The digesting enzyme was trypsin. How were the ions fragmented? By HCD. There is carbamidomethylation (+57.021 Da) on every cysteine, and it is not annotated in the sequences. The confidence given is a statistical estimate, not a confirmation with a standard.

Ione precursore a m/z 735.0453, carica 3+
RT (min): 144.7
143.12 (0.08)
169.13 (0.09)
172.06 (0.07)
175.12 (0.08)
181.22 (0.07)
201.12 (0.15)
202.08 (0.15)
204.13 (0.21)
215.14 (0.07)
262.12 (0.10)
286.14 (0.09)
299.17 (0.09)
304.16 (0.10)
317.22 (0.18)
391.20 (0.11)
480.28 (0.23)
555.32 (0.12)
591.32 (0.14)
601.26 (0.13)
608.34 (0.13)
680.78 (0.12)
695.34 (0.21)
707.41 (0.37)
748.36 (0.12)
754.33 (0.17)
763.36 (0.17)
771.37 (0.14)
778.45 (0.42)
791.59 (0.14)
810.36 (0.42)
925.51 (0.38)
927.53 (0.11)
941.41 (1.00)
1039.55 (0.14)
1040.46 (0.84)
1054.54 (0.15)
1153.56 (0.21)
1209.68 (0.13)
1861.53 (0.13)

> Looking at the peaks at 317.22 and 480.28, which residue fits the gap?
gap=163.06; residue=tyrosine (Y); residue mass=163.06

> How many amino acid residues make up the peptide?
The peptide is 20 residues long.

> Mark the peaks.
y2 +GK (204.13), y3 +L (317.22), y4 +Y (480.28), y5 +Q (608.34), y6 +V (707.41), y7 +A (778.45), y8 +F (925.51), y9 +N (1039.55), y11 +GL (1209.68), b2 +NS (202.08), y5-NH3 (591.32), internal-DGL (286.14), internal-AVQ (299.17), internal-VQY (391.20)

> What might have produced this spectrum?
NSNFFGLVDGLNFAVQYLGK, almost certain